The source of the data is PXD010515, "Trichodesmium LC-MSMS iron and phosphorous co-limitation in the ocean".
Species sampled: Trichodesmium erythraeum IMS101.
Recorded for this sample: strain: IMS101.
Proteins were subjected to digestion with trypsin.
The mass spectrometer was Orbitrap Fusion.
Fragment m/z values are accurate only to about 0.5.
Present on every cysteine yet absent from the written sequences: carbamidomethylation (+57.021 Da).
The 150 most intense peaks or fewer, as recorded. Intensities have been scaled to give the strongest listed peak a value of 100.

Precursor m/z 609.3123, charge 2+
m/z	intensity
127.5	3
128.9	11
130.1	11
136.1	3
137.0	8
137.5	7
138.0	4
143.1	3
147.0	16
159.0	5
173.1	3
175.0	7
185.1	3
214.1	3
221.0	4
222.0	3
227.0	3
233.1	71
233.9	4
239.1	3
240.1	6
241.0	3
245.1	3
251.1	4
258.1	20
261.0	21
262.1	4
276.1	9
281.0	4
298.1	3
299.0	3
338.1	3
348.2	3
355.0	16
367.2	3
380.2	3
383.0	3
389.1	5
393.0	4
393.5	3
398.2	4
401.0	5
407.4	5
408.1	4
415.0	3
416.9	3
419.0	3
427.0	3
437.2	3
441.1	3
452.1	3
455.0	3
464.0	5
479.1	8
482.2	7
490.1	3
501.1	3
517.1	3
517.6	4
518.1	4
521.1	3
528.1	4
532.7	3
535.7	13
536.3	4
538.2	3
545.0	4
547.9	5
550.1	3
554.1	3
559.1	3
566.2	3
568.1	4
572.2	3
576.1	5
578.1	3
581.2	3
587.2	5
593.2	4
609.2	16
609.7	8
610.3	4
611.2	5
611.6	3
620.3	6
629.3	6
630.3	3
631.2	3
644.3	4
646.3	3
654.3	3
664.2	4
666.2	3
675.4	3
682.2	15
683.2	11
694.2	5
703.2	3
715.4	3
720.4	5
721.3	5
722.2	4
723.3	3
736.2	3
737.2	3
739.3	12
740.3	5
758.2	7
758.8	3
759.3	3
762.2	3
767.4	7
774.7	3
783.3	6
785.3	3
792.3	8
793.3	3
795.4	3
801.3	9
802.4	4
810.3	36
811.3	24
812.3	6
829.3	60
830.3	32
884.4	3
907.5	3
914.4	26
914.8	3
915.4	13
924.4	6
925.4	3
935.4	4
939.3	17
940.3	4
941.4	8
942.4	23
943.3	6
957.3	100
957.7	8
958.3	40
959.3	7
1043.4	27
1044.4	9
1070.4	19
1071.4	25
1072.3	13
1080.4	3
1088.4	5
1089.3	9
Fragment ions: 147.0: y1 | 276.1: y2 | 389.1: y3 | 739.3: y6 | 810.3: y7 | 957.3: y8 | 1070.4: y9 | 535.7: y9++ | 261.0: b2 | 408.1: b3 | 758.2: b6 | 829.3: b7 | 942.4: b8 | 1071.4: b9 | 258.1: y2-H2O | 593.2: y5-H2O | 792.3: y7-H2O | 939.3: y8-H2O | 924.4: b8-H2O | 233.1: a2 | 801.3: a7 | 914.4: a8 | 1043.4: a9 | 830.3: b7 13C | 943.3: b8 13C | 1072.3: b9 13C
Interpretation: FLFAQEAIEK and a sodium ion in place of a proton (+21.982 Da), position not fixed by the fragments (90%)
Measured neutral mass: 1216.610 Da